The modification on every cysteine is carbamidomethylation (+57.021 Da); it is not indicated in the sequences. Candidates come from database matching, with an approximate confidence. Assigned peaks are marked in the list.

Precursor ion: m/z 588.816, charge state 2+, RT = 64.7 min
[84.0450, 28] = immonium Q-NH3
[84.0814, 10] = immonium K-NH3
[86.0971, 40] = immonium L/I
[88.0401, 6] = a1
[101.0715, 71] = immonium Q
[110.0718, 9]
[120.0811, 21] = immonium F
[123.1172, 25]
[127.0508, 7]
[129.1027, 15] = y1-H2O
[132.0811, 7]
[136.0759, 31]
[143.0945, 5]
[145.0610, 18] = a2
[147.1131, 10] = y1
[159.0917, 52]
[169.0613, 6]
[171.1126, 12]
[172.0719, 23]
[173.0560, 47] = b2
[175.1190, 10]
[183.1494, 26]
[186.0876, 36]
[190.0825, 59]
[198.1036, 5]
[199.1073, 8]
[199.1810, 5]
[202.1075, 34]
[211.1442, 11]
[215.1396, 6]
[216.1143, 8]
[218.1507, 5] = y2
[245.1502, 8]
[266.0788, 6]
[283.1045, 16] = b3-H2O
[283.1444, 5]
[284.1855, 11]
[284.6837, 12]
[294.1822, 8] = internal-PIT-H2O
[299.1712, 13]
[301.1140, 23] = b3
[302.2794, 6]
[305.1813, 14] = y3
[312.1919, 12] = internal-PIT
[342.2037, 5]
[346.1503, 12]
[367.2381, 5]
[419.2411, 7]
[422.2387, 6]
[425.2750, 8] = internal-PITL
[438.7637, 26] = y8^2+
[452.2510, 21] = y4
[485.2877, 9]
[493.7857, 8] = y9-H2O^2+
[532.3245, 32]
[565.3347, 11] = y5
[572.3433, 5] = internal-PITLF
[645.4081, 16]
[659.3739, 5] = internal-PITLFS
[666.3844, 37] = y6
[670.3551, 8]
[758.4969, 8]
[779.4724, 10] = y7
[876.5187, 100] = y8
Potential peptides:
  DGQPITLFSAK (prob. 99%)
Bonds covered: 9 of 10 | Source protein: Large ribosomal subunit protein eL24-related N-terminal domain-containing protein (Esi_0136_0063, D7FJT2) | Protein positions: 27-37 | Measured neutral mass: 1175.617 Da

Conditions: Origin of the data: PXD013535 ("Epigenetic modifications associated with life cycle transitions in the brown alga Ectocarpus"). The sample was taken from Ectocarpus siliculosus. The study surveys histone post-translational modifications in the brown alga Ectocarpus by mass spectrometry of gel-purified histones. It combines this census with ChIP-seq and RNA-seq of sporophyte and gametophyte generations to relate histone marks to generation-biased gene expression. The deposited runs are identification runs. Recorded for this sample: strain: Ec32; material: histones from isolated nuclei; extract: acid-extracted histones, SDS-PAGE gel band, protease digest. The proteins were cleaved with trypsin. The mass spectrometer used was Q Exactive HF-X, with HCD as the fragmentation method.